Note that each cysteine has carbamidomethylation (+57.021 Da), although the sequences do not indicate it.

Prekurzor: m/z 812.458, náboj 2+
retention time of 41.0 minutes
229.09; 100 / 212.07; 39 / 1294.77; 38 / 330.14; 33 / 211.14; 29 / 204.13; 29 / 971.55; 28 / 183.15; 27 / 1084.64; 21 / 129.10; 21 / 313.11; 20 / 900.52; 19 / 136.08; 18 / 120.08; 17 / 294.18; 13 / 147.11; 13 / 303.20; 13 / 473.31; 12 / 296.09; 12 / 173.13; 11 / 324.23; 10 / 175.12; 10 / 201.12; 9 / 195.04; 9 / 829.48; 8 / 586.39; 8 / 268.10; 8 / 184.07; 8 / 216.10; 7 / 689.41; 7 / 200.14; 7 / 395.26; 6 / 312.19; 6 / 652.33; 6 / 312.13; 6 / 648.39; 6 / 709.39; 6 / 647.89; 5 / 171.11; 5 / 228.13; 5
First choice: NNTPIIAANELGLVGK (99%)
Bond coverage: 11 of 15
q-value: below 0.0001
Protein match: UDP-N-acetylmuramoylalanine--D-glutamate ligase (murD, B6ELH7)
Stretches of unproven order: P4-I5, N9-E10, G12-L13
Peaks accounted for:
229.09; 100 <b2+> / 212.07; 39 <b2-NH3+> / 1294.77; 38 <y13+> / 330.14; 33 <b3+> / 211.14; 29 <PI internal> / 204.13; 29 <y2+> / 971.55; 28 <y10+> / 183.15; 27 <PI-CO internal> / 1084.64; 21 <y11+> / 129.10; 21 <y1-H2O+> / 313.11; 20 <b3-NH3+> / 900.52; 19 <y9+> / 136.08; 18 <n/a> / 120.08; 17 <n/a> / 294.18; 13 <TPI-H2O internal> / 147.11; 13 <y1+> / 303.20; 13 <y3+> / 473.31; 12 <y5+> / 296.09; 12 <n/a> / 173.13; 11 <n/a> / 324.23; 10 <PII internal> / 175.12; 10 <n/a> / 201.12; 9 <n/a> / 195.04; 9 <n/a> / 829.48; 8 <y8+> / 586.39; 8 <y6+> / 268.10; 8 <n/a> / 184.07; 8 <n/a> / 216.10; 7 <NT internal> / 689.41; 7 <y14-H2O++> / 200.14; 7 <n/a> / 395.26; 6 <PIIA internal> / 312.19; 6 <TPI internal> / 652.33; 6 <n/a> / 312.13; 6 <b3-H2O+> / 648.39; 6 <y13++ 13C> / 709.39; 6 <n/a> / 647.89; 5 <y13++> / 171.11; 5 <LG internal> / 228.13; 5 <n/a>

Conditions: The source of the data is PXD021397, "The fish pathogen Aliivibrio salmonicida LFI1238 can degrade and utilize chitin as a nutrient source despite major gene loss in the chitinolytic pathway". Species sampled: Aliivibrio salmonicida LFI1238. Conditions of this sample: strain: LFI1238; medium: minimal medium with 1% beta-chitin as sole carbon source; time: mid-exponential phase. Proteolytic enzyme: trypsin. Acquired on Q Exactive with HCD.